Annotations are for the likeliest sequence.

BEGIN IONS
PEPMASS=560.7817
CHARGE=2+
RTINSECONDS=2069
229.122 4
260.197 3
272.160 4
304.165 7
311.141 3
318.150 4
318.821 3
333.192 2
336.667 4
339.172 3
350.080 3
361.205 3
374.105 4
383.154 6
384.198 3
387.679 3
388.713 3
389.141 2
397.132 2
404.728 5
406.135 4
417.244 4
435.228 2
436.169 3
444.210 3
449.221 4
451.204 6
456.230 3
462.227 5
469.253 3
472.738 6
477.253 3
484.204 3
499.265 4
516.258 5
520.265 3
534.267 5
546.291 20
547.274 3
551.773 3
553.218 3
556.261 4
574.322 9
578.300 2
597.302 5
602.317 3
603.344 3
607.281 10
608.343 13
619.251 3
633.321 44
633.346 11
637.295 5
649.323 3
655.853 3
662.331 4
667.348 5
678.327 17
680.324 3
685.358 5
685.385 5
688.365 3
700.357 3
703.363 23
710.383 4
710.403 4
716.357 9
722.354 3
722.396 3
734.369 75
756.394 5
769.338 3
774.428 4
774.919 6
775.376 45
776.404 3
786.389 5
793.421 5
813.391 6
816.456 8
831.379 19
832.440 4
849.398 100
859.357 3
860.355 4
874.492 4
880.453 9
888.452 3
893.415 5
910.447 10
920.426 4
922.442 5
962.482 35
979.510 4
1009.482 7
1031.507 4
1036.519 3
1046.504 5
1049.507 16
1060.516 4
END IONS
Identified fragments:
m/z 304.165: y2
m/z 417.244: y3
m/z 546.291: y4
m/z 633.321: y5
m/z 734.369: y6
m/z 849.398: y7
m/z 962.482: y8
m/z 1049.507: y9
m/z 272.160: b3
m/z 716.357: y6-H2O
m/z 831.379: y7-H2O
m/z 472.738: y8-H2O²⁺
m/z 1031.507: y9-H2O
m/z 516.258: y9-H2O²⁺
m/z 551.773: p-H2O²⁺
Matches:
* ASLDTSELER: high, 99%
Modifications: none
Share of listed intensity explained: 45%
Bonds covered: 8 of 9
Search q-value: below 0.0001
Taxon: Homo sapiens
Measured neutral mass: 1119.549 Da

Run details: Taxonomy: Homo sapiens. Experimental condition: material: cerebral cortex; clinical group: chronic traumatic encephalopathy; extract: sarkosyl-insoluble fraction. The peptides result from digestion with trypsin. The instrument in this experiment was timsTOF Pro.